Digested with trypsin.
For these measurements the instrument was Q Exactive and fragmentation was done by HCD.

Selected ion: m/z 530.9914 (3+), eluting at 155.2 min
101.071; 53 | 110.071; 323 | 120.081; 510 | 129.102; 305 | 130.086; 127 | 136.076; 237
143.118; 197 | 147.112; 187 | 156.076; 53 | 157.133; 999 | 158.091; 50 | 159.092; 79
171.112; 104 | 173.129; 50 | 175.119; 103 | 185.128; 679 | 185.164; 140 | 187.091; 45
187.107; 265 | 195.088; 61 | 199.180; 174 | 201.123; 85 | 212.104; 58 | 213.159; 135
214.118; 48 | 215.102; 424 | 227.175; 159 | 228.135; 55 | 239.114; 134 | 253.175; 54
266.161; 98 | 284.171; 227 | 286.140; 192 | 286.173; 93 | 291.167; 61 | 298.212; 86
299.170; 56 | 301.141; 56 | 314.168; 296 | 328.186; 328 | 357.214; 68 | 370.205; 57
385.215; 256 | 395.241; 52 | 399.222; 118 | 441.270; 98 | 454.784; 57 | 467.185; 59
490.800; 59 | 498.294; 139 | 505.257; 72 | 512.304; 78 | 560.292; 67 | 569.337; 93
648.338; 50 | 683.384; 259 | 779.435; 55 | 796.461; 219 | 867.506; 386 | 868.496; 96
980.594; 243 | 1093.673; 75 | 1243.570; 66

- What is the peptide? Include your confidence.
  * LAVDVLLALNALTHK (prob. 99%)

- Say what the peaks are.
  y1 at 147.112 | y2 at 284.171 | y3 at 385.215 | y5 at 569.337 | y6 at 683.384 | y7 at 796.461 | y8 at 867.506 | y9 at 980.594 | y9++ at 490.800 | b2 at 185.128 | b4 at 399.222 | b5 at 498.294 | b11 at 1093.673 | y1-H2O at 129.102 | y1-NH3 at 130.086 | y2-H2O at 266.161 | y7-NH3 at 779.435 | a2 at 157.133 | int AV-CO at 143.118 | int AV at 171.112 | int VL-CO at 185.164 | int VD-CO at 187.107 | int LL-CO at 199.180 | int VL at 213.159 | int VD at 215.102 | int LL at 227.175 | int LN at 228.135 | int TH at 239.114 | int AVD at 286.140 | int ALT at 286.173 | int LLA at 298.212 | int ALN at 299.170 | int VDV at 314.168 | int DVL at 328.186 | int ALNA at 370.205 | int DVLL at 441.270 | imm H at 110.071

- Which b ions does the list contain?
  b2, b4, b5 and b11.

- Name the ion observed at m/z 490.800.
  The signal at m/z 490.800 is annotated y9++: the last 9 residues (LALNALTHK), charge 2+.